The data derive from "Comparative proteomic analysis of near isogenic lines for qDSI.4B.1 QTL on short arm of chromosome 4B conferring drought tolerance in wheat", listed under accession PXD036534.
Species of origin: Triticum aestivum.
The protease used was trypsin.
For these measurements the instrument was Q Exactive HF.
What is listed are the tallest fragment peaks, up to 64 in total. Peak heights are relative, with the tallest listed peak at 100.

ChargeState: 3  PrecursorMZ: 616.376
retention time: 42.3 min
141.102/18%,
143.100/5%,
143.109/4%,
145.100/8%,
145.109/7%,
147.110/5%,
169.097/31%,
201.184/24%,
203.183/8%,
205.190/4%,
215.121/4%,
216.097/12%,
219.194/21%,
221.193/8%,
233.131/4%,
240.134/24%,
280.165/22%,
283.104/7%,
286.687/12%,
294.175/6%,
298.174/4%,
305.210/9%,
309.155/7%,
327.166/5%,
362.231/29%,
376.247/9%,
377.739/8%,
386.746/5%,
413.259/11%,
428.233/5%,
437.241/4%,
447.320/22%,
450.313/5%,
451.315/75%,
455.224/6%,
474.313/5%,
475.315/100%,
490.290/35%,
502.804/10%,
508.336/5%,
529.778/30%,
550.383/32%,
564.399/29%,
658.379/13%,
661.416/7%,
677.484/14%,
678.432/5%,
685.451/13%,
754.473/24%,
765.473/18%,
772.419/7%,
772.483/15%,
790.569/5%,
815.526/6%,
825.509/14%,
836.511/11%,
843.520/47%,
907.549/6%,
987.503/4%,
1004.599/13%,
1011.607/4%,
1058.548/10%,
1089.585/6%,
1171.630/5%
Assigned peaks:
451.315,y1 +K[iTRAQ8plex]
550.383,y2 +V
765.473,y4 +SQ
836.511,y5 +A
907.549,y6 +A
1004.599,y7 +P
502.804,y7(2+)
362.231,b1 +[iTRAQ8plex]-G
475.315,b2 +I
685.451,b4 +PL
772.483,b5 +S
843.520,b6 +A
1011.607,b8 +PA
661.416,y3-NH3
754.473,b5-H2O
825.509,b6-H2O
447.320,a2
815.526,a6
141.102,AP-CO internal
169.097,AP internal
216.097,SQ internal
240.134,APA internal
280.165,PLS-H2O internal
298.174,PLS internal
327.166,SAPA internal
455.224,PAASQ internal
305.210,intact tag
Candidate peptides:
1. [iTRAQ8plex]-GIPLSAPAASQVK[iTRAQ8plex] [99%]
Calculated monoisotopic mass: 1846.1138 Da | Explained intensity: 62% | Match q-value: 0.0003 | Observed mass: 1846.106 Da | Order not fixed by the main ion series: P3-L4, S10-Q11